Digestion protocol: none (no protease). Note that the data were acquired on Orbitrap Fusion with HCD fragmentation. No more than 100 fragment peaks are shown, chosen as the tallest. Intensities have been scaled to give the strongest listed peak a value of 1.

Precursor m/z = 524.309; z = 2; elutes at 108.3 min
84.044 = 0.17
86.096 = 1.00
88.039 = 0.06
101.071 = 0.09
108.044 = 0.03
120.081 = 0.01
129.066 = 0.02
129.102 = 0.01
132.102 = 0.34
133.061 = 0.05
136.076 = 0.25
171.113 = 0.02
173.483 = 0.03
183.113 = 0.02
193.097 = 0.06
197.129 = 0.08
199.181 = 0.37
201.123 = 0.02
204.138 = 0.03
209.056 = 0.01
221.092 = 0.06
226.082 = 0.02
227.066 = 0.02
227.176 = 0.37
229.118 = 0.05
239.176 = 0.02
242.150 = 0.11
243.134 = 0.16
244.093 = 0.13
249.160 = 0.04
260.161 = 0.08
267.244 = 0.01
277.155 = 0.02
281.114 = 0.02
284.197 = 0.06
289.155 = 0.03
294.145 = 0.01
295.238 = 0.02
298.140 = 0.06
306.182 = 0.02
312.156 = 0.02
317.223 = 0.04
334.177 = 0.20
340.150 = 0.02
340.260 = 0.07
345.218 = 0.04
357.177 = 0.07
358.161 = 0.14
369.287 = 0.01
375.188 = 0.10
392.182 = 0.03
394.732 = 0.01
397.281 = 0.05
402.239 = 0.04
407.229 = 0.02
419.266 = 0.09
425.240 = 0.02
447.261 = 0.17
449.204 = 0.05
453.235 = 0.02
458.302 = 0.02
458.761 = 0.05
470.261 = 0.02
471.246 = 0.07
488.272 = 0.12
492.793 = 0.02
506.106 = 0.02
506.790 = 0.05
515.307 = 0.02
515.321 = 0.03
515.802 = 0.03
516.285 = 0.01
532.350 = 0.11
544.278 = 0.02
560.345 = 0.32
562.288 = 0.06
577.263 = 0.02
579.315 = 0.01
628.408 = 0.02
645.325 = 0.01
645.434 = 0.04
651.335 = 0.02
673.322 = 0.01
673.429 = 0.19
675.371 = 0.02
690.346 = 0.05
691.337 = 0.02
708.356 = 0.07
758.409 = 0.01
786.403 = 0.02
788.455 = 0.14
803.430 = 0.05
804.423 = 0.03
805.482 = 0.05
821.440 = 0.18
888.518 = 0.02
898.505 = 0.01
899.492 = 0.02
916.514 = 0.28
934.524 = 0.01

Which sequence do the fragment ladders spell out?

The precursor ion at m/z 524.309 carries charge 2+, so its neutral mass is 1046.603 Da.

Beginning at water plus a proton (19.018), read the y ions from the C-terminus:
y1 132.102: +113.084 = L/I
y2 260.161: +128.059 = Q
y3 375.188: +115.027 = D
y4 488.272: +113.084 = L/I
y5 651.335: +163.063 = Y
y6 708.356: +57.021 = G
y7 821.440: +113.084 = L/I
y8 934.524: +113.084 = L/I
Intact peptide (MH+) less the final y ion: 113.09 = L/I

Starting from a proton (1.007), the b series reads from the N-terminus:
b2 227.176: +226.169 = possibly L/I + L/I
b3 340.260: +113.084 = L/I
b4 397.281: +57.021 = G
b5 560.345: +163.064 = Y
b6 673.429: +113.084 = L/I
b7 788.455: +115.026 = D
b8 916.514: +128.059 = Q
Remaining mass between the last b ion and MH+ - H2O: 113.09 = L/I

The match is the peptide ILLGYLDQL. Its calculated mass is 1046.601 Da. Telling L from I takes more than these masses.

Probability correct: 99%
Ion assignments:
84.044 imm(Q-NH3)
86.096 imm(L/I)
88.039 imm(D)
101.071 imm(Q)
132.102 y1
136.076 imm(Y)
171.113 int. LG
193.097 int. GY-CO
199.181 a2
201.123 int. LD-CO
221.092 int. GY
227.176 b2
229.118 int. LD
242.150 y2-H2O
243.134 y2-NH3
244.093 int. DQ
249.160 int. YL-CO
260.161 y2
277.155 int. YL
284.197 int. LLG
334.177 int. LGY
340.260 b3
357.177 y3-H2O
358.161 y3-NH3
369.287 a4
375.188 y3
392.182 int. YLD
397.281 b4
447.261 int. LLGY
449.204 int. GYLD
470.261 y4-H2O
471.246 y4-NH3
488.272 y4
515.307 precursor-H2O^2
532.350 a5
560.345 b5
645.434 a6
651.335 y5
673.429 b6
690.346 y6-H2O
691.337 y6-NH3
708.356 y6
788.455 b7
803.430 y7-H2O
821.440 y7
888.518 a8
898.505 b8-H2O
899.492 b8-NH3
916.514 b8
934.524 y8